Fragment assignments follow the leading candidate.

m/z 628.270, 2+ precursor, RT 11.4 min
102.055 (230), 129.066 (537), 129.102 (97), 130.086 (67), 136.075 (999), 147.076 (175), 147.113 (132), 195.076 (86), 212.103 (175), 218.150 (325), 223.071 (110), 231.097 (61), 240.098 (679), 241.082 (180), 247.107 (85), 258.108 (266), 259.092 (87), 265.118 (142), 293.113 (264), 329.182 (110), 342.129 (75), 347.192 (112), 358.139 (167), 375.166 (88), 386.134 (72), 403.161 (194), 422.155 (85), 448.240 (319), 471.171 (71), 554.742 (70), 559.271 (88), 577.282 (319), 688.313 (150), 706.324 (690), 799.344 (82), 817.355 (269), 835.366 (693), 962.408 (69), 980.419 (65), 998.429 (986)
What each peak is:
mz,ion
102.055,a_1
129.102,y_1-H2O
130.086,y_1-NH3
136.075,Y immonium
147.113,y_1
218.150,y_2
231.097,internal ET
240.098,b_2-H2O
241.082,b_2-NH3
258.108,b_2
259.092,internal EE
265.118,internal YE-CO
293.113,internal YE
329.182,y_3-H2O
347.192,y_3
403.161,b_3-H2O
422.155,internal YEE
448.240,y_4
554.742,y_9-H2O++
559.271,y_5-H2O
577.282,y_5
688.313,y_6-H2O
706.324,y_6
817.355,y_7-H2O
835.366,y_7
980.419,y_8-H2O
998.429,y_8
Rank 1: EQYEEETEAK, probability 99%
Calculated mass: 1254.5252 Da | Matched intensity: 81% | Backbone bonds with an ion: 8 of 9

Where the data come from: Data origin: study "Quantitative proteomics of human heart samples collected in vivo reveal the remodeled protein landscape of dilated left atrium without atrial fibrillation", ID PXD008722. Organism: Homo sapiens. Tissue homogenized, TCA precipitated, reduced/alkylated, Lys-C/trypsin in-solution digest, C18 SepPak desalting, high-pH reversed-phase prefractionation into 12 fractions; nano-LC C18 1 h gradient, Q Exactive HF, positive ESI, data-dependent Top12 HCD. Recorded for this sample: material: right atrium biopsy; clinical group: mitral valve regurgitation; fraction: 6. Enzyme used for proteolysis: trypsin. Fragmentation method: HCD.